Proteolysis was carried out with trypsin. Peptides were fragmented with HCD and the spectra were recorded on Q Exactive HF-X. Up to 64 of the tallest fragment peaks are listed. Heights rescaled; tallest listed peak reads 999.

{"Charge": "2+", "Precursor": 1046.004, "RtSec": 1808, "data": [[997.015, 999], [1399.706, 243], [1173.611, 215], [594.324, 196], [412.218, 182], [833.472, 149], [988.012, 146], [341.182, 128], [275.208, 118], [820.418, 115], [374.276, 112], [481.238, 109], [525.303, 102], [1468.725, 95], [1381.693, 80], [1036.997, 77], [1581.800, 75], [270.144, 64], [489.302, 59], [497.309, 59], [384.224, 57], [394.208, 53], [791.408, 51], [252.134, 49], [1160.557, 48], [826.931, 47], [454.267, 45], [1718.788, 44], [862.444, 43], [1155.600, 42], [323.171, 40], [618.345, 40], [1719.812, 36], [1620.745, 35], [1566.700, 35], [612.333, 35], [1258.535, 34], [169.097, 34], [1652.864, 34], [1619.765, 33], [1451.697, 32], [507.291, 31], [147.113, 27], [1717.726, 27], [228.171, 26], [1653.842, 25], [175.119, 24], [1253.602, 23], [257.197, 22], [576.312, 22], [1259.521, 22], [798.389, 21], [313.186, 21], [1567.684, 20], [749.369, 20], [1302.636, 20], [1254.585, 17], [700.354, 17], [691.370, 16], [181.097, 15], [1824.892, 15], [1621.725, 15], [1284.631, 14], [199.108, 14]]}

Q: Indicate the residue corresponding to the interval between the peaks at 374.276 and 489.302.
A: Gap of 115.026 observed, consistent with residue mass 115.027 for aspartate (D).

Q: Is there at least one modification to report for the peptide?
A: Yes. Modification list: phosphorylation on S7.

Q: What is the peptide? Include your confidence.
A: APTAALS(+79.97)PEPQDSKEDVKK
ID confidence: 0.99
Alternatives: nothing close

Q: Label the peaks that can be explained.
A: 997.015 -> parent-H3PO4^2; 1399.706 -> y12; 1173.611 -> y10; 594.324 -> b7-H3PO4; 412.218 -> b5; 833.472 -> y7; 341.182 -> b4; 275.208 -> y2; 820.418 -> b9-H3PO4; 374.276 -> y3; 525.303 -> b6; 1468.725 -> y13-H3PO4; 1381.693 -> y12-H2O; 1036.997 -> parent-H2O^2; 1581.800 -> y14-H3PO4; 270.144 -> b3; 489.302 -> y4; 497.309 -> a6; 384.224 -> a5; 394.208 -> b5-H2O; 791.408 -> y14-H3PO4^2; 252.134 -> b3-H2O; 1160.557 -> b12-H3PO4; 826.931 -> y15-H3PO4^2; 454.267 -> int. PTAAL; 862.444 -> y16-H3PO4^2; 1155.600 -> y10-H2O; 323.171 -> b4-H2O; 618.345 -> y5; 1566.700 -> y13; 1258.535 -> b12; 169.097 -> b2; 1619.765 -> b16-H3PO4; 507.291 -> b6-H2O; 147.113 -> y1; 1717.726 -> b16; 228.171 -> int. VK; 257.197 -> y2-H2O; 313.186 -> a4; 700.354 -> y12^2; 691.370 -> b8-H3PO4; 181.097 -> int. PT-H2O; 1284.631 -> y11-H2O; 199.108 -> int. PT

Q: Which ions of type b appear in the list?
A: b2, b3, b4, b5, b6, b12 and b16.

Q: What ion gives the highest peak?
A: The peak at m/z 997.015 is the ion parent-H3PO4^2, which here means the whole peptide after loss of phosphoric acid.